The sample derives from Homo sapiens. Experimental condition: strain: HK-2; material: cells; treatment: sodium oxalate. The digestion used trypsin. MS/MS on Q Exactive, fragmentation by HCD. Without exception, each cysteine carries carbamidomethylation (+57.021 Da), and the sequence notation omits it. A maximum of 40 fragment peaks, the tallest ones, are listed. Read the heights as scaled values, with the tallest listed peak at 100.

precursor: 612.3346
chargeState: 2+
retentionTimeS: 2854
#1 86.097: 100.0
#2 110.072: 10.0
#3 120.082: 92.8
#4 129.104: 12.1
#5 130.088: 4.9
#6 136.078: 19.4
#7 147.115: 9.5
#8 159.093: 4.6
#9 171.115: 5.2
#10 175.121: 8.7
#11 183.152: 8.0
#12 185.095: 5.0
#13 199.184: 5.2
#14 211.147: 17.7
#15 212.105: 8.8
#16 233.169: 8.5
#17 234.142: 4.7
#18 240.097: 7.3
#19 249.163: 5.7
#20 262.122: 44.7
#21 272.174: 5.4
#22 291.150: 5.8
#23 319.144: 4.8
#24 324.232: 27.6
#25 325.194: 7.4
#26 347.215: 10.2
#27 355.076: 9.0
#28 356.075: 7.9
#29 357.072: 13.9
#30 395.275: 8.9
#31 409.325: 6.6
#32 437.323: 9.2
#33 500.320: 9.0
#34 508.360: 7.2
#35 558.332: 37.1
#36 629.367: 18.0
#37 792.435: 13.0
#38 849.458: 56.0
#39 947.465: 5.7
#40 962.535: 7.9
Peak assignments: 147.12 (y1) | 558.33 (y5) | 629.37 (y6) | 792.44 (y7) | 849.46 (y8) | 962.54 (y9) | 262.12 (b3) | 129.10 (y1-H2O) | 130.09 (y1-NH3) | 171.12 (int(IG)) | 212.11 (int(PN)) | 325.19 (int(PNL)) | 86.10 (imm. L/I) | 120.08 (imm. F) | 136.08 (imm. Y)
Possible identities:
* GGFIGYAPNLSK (firm)
Modified residues: none | Formula: C57H86N14O16 | Calculated monoisotopic mass: 1222.6346 Da | Matched intensity: 67% | Bond coverage: 6 of 11 | Protein: Procollagen-lysine,2-oxoglutarate 5-dioxygenase 1 (PLOD1, Q02809) | Residues: 155-166 | Species: Homo sapiens | Peptide ends: one end was not made by the enzyme